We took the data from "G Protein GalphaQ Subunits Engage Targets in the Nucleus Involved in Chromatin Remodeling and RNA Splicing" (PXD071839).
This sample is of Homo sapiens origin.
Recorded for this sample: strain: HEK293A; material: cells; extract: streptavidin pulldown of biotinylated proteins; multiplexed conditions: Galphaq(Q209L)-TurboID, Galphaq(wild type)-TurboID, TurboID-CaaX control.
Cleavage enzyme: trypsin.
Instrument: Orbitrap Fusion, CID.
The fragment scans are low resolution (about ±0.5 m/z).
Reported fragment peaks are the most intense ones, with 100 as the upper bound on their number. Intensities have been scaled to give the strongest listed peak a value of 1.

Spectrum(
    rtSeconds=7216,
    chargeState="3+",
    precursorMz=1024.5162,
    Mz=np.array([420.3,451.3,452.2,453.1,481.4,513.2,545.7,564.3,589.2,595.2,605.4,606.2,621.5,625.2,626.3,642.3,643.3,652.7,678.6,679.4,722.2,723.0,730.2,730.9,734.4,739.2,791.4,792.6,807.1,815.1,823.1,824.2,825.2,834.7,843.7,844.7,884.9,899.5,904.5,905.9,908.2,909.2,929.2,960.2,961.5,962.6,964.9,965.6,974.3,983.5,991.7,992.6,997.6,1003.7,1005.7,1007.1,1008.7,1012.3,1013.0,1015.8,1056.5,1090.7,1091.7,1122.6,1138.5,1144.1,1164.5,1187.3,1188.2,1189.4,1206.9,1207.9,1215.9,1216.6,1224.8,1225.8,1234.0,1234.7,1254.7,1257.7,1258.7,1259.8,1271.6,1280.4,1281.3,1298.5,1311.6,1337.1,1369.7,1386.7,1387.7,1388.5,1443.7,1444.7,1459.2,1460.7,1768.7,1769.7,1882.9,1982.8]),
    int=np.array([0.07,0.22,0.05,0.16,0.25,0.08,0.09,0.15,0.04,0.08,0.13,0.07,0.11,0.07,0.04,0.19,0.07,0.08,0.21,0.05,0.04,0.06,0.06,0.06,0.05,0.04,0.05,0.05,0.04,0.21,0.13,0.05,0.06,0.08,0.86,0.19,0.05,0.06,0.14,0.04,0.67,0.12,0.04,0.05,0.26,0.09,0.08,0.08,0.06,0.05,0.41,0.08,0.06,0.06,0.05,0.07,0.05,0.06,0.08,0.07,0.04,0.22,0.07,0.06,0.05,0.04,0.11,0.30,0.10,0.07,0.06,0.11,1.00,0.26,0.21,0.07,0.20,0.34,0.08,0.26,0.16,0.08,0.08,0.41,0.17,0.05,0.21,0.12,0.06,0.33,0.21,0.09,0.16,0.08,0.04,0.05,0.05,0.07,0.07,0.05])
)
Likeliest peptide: GDINIEGPSM[+15.9949]NIEGPDLNVEGPEGGLK[+304.2071] - 0.90; GDINIEGP[+15.9949]SMNIEGPDLNVEGPEGGLK[+304.2071] - 0.05
Share of listed intensity explained: 62%
Cleavages seen: 16 of 26
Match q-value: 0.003
Protein match: Neuroblast differentiation-associated protein AHNAK (AHNAK, Q09666)
Protein's organism: Homo sapiens
Precursor neutral mass: 3070.527 Da
Annotated peaks under the best match:
* 451.3 = y1
* 564.3 = y2
* 621.5 = y3
* 678.6 = y4
* 904.5 = y6
* 453.1 = y6^2
* 961.5 = y7
* 481.4 = y7^2
* 1090.7 = y8
* 652.7 = y10^2
* 815.1 = y13^2
* 843.7 = y14^2
* 908.2 = y15^2
* 1187.3 = y20^2
* 1215.9 = y21^2
* 1280.4 = y22^2
* 1337.1 = y23^2
* 513.2 = b5
* 642.3 = b6
* 1257.7 = b12
* 1386.7 = b13
* 1443.7 = b14
* 1768.7 = b17
* 884.9 = b17^2
* 1882.9 = b18
* 991.7 = b19^2
* 1254.7 = b25^2
* 1311.6 = b26^2
* 625.2 = b6-17
* 1369.7 = b13-17
* 452.2 = y1 iso1
* 643.3 = b6 iso1
* 679.4 = y4 iso1
* 962.6 = y7 iso1
* 1091.7 = y8 iso1
* 1258.7 = b12 iso1
* 1387.7 = b13 iso1
* 1444.7 = b14 iso1